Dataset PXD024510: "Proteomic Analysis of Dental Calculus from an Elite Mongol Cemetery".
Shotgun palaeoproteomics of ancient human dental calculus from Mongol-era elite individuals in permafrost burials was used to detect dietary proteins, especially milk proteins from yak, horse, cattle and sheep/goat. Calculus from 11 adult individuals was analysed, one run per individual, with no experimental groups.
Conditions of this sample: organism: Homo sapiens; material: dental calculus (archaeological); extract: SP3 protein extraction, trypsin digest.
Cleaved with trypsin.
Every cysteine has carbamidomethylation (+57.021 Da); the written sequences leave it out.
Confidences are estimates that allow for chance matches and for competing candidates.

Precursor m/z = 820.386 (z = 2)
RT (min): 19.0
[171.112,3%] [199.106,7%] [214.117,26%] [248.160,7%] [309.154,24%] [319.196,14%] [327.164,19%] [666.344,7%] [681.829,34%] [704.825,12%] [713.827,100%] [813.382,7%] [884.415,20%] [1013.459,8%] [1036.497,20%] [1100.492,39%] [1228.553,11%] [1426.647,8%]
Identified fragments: 248.160 (y2 +TK) | 319.196 (y3 +A) | 666.344 (y6 +TM[Oxidation]V) | 813.382 (y7 +M[Oxidation]) | 884.415 (y8 +A) | 1013.459 (y9 +E) | 1100.492 (y10 +S) | 1228.553 (y11 +Q) | 1426.647 (y13 +PT) | 713.827 (y13²⁺) | 214.117 (b2 +VN) | 1036.497 (y10-CH4SO) | 681.829 (y13-CH4SO²⁺) | 704.825 (y13-H2O²⁺) | 171.112 (int(VA)) | 199.106 (int(PT)) | 309.154 (int(PTQ-H2O)) | 327.164 (int(PTQ))
Best hit: VNPTQSEAM[Oxidation]TM[Oxidation]VATK
ID confidence: very high
Mods: oxidation on M9 and oxidation on M11 | Monoisotopic mass: 1638.7593 Da | Bonds covered: 9 of 14 | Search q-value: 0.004 | Neutral mass: 1638.757 Da | Residues whose order the peaks leave open: V1-N2, P3-T4, T10-V12, T14-K15